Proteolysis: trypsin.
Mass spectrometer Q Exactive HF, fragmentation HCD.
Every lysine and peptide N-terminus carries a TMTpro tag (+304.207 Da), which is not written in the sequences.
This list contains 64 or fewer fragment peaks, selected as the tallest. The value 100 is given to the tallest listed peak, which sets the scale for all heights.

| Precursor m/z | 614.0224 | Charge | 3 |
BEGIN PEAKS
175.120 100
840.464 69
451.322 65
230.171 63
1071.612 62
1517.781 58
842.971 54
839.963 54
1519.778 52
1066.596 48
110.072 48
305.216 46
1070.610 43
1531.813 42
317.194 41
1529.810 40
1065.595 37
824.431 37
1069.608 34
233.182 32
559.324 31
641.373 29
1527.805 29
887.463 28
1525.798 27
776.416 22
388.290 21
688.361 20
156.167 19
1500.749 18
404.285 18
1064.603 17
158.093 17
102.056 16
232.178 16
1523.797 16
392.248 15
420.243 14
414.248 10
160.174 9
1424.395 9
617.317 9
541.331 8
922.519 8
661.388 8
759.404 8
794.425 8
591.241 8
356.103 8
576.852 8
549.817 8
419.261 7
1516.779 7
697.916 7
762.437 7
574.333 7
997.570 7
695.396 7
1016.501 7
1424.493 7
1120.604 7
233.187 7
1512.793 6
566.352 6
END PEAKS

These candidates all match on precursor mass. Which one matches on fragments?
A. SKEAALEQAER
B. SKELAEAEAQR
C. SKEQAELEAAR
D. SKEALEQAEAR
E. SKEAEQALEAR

It's C: SKEQAELEAAR.

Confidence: 0.99
Interpreted peaks:
  175.120 y1 +R
  317.194 y3 +AA
  559.324 y5 +LE
  688.361 y6 +E
  759.404 y7 +A
  887.463 y8 +Q
  1016.501 y9 +E
  392.248 b1 +S
  541.331 b4^2+ +KEQ
  576.852 b5^2+ +A
  641.373 b6^2+ +E
  697.916 b7^2+ +L
  762.437 b8^2+ +E
  158.093 y1-NH3
  102.056 E immonium
  305.216 cleaved tag